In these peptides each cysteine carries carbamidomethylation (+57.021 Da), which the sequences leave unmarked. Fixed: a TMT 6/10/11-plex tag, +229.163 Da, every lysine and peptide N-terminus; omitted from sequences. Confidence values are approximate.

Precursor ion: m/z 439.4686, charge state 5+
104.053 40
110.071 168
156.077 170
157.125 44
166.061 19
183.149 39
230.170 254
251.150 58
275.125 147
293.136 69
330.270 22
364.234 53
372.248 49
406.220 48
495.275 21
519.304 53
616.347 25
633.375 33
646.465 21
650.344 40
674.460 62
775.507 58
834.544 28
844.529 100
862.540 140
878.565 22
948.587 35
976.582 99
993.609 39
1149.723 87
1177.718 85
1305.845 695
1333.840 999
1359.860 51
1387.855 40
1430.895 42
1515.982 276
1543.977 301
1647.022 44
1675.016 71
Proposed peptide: SKTSNKPLMIIHH (99%)
Modified residues: only the fixed ones
Formula: C90[13C]12H172N23[15N]3O24S
Precursor error: -0.3 ppm
Matched intensity: 88%
Bonds covered: 11 of 12
From protein: Anterior gradient protein 2 homolog (AGR2, O95994)
Residues: 65-77
Taxon: Homo sapiens
Neutral mass: 2192.307 Da
Cleavage: one end was not made by the enzyme
Order not shown by the fragments: S1-K2
Assignments: 104.053 [imm. M]; 110.071 [imm. H]; 156.077 [y1]; 230.170 [tag ion]; 251.150 [internal IH]; 275.125 [y2-H2O]; 293.136 [y2]; 364.234 [internal IIH]; 406.220 [y3]; 495.275 [internal MIIH]; 519.304 [y4]; 646.465 [a2]; 650.344 [y5]; 674.460 [b2]; 775.507 [b3]; 834.544 [a4]; 844.529 [b4-H2O]; 862.540 [b4]; 948.587 [a5]; 976.582 [b5]; 1305.845 [a6]; 1333.840 [b6]; 1430.895 [b7]; 1515.982 [a8]; 1543.977 [b8]; 1647.022 [a9]; 1675.016 [b9]

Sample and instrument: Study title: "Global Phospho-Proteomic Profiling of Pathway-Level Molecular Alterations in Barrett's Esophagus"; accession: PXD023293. Source organism: Homo sapiens. The sample: material: esophageal biopsy; multiplexed: Barrett's esophagus, paired adjacent normal and non-Barrett's control biopsies. Cleavage enzyme: trypsin. Acquisition was done on Q Exactive HF-X. Multiply charged fragments may be listed at their singly charged m/z, since the data were charge-deconvoluted.